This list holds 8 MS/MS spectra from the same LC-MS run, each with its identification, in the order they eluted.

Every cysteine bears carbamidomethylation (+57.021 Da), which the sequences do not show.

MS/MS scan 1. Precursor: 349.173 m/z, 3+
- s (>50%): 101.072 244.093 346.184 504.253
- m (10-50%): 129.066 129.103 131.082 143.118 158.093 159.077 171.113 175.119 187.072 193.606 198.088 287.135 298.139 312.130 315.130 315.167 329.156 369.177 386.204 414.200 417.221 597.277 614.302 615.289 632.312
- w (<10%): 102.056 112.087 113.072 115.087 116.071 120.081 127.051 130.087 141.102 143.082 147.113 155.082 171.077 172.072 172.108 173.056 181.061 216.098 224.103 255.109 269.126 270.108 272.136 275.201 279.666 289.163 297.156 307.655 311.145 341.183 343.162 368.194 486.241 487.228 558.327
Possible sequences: {"AGDAVQSAGNR": 0.99}
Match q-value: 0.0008
Measured neutral mass: 1044.497 Da
Ion assignments: b3+ 244.093 | y5+ 504.253 | y3+ 346.184 | a2+ 101.072 | b4+ 315.130 | y4+ 417.221 | y1+ 175.119 | b2+ 129.066 | y6-NH3+ 615.289 | a4+ 287.135 | y6-H2O+ 614.302 | internal AV-CO 143.118 | a5+ 386.204 | internal SA 159.077 | y1-NH3+ 158.093 | b5+ 414.200 | internal SA-CO 131.082 | y3-NH3+ 329.156 | y6+ 632.312 | internal VQS 315.167 | internal DA 187.072 | internal AV 171.113 | y6-H2O++ 307.655 | internal VQS-H2O 297.156 | y2-NH3+ 272.136 | a3+ 216.098 | R-NH3 immonium 112.087 | internal GD 173.056 | internal GN 172.072 | internal GDAV 343.162 | y2+ 289.163 | y5-H2O+ 486.241 | y5-NH3+ 487.228

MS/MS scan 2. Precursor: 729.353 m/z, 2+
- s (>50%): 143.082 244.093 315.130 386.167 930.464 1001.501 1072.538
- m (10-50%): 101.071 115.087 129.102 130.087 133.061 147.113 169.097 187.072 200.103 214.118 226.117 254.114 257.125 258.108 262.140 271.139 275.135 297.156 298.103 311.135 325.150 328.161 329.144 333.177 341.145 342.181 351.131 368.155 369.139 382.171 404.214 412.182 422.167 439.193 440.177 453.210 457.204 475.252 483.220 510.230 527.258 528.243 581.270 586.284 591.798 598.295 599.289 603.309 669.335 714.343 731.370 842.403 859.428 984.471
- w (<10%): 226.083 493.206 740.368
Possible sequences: {"AADQAAAQQQAAADK": 0.99}
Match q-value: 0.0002
Measured neutral mass: 1456.691 Da
Ion assignments: y10+ 1001.501 | y9+ 930.464 | internal DQ 244.093 | y11+ 1072.538 | b2+ 143.082 | internal ADQ 315.130 | b4+ 386.167 | b5+ 457.204 | y4+ 404.214 | b3+ 258.108 | y5+ 475.252 | y3+ 333.177 | y8+ 859.428 | a2+ 115.087 | y2+ 262.140 | y7+ 731.370 | y8-NH3+ 842.403 | Q immonium 101.071 | y1+ 147.113 | b5-H2O+ 439.193 | y6+ 603.309 | b6+ 528.243 | b6-H2O+ 510.230 | internal QA 200.103 | y7-NH3+ 714.343 | b5-NH3+ 440.177 | b4-H2O+ 368.155 | internal QQ 257.125 | y1-H2O+ 129.102 | internal QAA 271.139 | internal AD 187.072 | b7-H2O+ 581.270 | b4-NH3+ 369.139 | internal AAAD 329.144 | y6-NH3+ 586.284 | y1-NH3+ 130.087 | y10-NH3+ 984.471 | internal AQQ 328.161 | internal AAA 214.118 | y12-H2O++ 591.798

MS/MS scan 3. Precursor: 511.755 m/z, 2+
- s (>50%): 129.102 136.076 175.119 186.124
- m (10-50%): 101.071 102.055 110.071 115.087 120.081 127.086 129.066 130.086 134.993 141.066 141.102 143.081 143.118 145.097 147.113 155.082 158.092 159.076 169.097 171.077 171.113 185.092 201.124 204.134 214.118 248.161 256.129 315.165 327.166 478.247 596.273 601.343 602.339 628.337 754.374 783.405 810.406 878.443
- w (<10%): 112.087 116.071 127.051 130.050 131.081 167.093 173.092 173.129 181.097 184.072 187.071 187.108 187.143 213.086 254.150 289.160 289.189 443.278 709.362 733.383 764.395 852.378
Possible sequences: {"GSGGYGLQQR": 0.90}
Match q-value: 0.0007
Measured neutral mass: 1021.495 Da
Ion assignments: y1+ 175.119 | Y immonium 136.076 | Q immonium 101.071 | y5+ 601.343 | y1-NH3+ 158.092 | y8+ 878.443 | b2-H2O+ 127.051 | b3-H2O+ 184.072 | R-NH3 immonium 112.087 | y6+ 764.395

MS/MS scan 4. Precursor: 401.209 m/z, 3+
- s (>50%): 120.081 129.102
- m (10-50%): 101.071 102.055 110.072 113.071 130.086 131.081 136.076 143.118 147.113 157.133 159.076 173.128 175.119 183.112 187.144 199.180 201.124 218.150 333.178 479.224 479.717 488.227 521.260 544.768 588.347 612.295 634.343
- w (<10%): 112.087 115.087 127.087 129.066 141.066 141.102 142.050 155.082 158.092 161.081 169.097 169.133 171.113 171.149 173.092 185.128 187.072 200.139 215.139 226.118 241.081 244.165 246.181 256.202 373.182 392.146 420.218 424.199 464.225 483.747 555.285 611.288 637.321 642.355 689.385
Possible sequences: {"LLQEEEERR": 0.98}
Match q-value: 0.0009
Measured neutral mass: 1200.605 Da
Ion assignments: y1+ 175.119 | y8++ 544.768 | y7++ 488.227 | a2+ 199.180 | Q immonium 101.071 | E immonium 102.055 | y7-NH3++ 479.717 | y7-H2O++ 479.224 | R-NH3 immonium 112.087 | y1-NH3+ 158.092 | y6++ 424.199

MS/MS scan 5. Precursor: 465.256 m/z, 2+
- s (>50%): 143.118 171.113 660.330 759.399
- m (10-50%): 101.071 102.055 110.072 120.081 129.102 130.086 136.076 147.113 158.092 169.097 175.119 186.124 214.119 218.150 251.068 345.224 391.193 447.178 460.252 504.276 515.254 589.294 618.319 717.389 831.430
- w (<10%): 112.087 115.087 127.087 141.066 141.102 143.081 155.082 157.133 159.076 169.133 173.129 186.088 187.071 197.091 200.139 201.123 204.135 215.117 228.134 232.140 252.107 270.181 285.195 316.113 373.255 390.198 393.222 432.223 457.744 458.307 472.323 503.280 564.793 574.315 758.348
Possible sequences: {"AVVAEDIGR": 0.99}
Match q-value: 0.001
Measured neutral mass: 928.497 Da
Ion assignments: a2+ 143.118 | y6+ 660.330 | b2+ 171.113 | y7+ 759.399 | y1+ 175.119 | y3+ 345.224 | y5+ 589.294 | y4+ 460.252 | E immonium 102.055 | y1-NH3+ 158.092 | b3+ 270.181 | internal AED 316.113 | y2-NH3+ 215.117 | y2+ 232.140 | R-NH3 immonium 112.087

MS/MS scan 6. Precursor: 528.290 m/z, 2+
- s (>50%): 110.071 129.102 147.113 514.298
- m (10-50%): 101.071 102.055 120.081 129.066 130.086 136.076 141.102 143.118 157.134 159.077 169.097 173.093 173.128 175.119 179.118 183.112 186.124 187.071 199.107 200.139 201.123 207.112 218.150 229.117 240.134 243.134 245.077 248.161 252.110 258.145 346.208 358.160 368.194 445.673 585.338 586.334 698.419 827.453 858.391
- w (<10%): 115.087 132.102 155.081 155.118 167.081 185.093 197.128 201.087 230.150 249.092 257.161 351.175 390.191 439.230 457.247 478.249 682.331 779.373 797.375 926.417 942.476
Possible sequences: {"LDELAPAAQK": 0.99}
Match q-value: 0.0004
Measured neutral mass: 1054.565 Da
Ion assignments: y1-H2O+ 129.102 | y5+ 514.298 | y1+ 147.113 | E immonium 102.055 | b2+ 229.117 | a2+ 201.123 | y1-NH3+ 130.086 | b3+ 358.160 | y6+ 585.338 | Q immonium 101.071 | internal APA 240.134 | internal PAAQ 368.194 | y8+ 827.453 | y2-NH3+ 258.145 | y3+ 346.208 | y7+ 698.419 | y9+ 942.476 | y2-H2O+ 257.161

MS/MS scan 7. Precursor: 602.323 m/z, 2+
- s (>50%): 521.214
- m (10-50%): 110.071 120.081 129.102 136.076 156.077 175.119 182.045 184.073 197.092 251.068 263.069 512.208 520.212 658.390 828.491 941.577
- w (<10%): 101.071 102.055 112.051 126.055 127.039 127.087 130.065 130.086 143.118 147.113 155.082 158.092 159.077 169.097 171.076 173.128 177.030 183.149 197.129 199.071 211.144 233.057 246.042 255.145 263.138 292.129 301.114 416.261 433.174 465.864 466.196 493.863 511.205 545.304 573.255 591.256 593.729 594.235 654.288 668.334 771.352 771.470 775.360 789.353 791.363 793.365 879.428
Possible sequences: {"DM[Oxidation]IGILEGAIR": 0.99}
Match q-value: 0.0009
Measured neutral mass: 1202.631 Da
Ion assignments: y8+ 828.491 | b2+ 263.069 | y6+ 658.390 | y9+ 941.577 | y1+ 175.119 | y4+ 416.261 | y5+ 545.304 | b4+ 433.174 | E immonium 102.055 | y7+ 771.470 | b2-CH4SO+ 199.071 | y1-NH3+ 158.092

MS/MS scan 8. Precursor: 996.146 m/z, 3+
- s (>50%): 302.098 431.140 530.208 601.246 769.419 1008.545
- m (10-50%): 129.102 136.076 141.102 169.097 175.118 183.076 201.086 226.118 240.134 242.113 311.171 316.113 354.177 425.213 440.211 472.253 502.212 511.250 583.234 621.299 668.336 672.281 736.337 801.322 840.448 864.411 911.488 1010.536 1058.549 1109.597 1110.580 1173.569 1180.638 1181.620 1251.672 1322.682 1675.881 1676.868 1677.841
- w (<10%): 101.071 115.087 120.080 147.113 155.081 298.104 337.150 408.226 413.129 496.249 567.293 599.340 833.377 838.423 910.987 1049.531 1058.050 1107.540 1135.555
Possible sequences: {"[Acetyl]-SADDVAAEAPAAAEPQQAAATPAAPSLPAER": 0.99}
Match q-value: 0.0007
Measured neutral mass: 2985.416 Da
Ion assignments: y10+ 1008.545 | b5+ 530.208 | b4+ 431.140 | b6+ 601.246 | y7+ 769.419 | internal ADD 302.098 | b7+ 672.281 | internal APA 240.134 | y17+ 1675.881 | y13+ 1251.672 | y11+ 1109.597 | y4+ 472.253 | internal PAAAE 440.211 | internal AP 169.097 | y12+ 1180.638 | internal APAA 311.171 | b2-H2O+ 183.076 | internal PQQ 354.177 | internal PQ 226.118 | y14+ 1322.682 | y8+ 840.448 | y1+ 175.118 | y9+ 911.488 | internal AP-CO 141.102 | b2+ 201.086 | y22++ 13C 1058.549 | b8+ 801.322 | a5+ 502.212 | internal PQQA 425.213 | b6-H2O+ 583.234 | b3+ 316.113 | b4-H2O+ 413.129 | y22++ 1058.050 | y22-NH3++ 1049.531 | internal PQQAA 496.249 | Q immonium 101.071 | b3-H2O+ 298.104

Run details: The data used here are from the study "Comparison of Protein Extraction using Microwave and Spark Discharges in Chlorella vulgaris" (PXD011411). The sample is from Chlorella vulgaris. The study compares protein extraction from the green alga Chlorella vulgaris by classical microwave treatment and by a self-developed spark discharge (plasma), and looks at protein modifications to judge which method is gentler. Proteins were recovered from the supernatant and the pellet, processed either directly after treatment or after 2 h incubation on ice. Conditions of this sample: material: whole cells; treatment: spark discharge; extract: pellet; time: directly processed. Enzyme: trypsin. MS/MS on Q Exactive, fragmentation by HCD.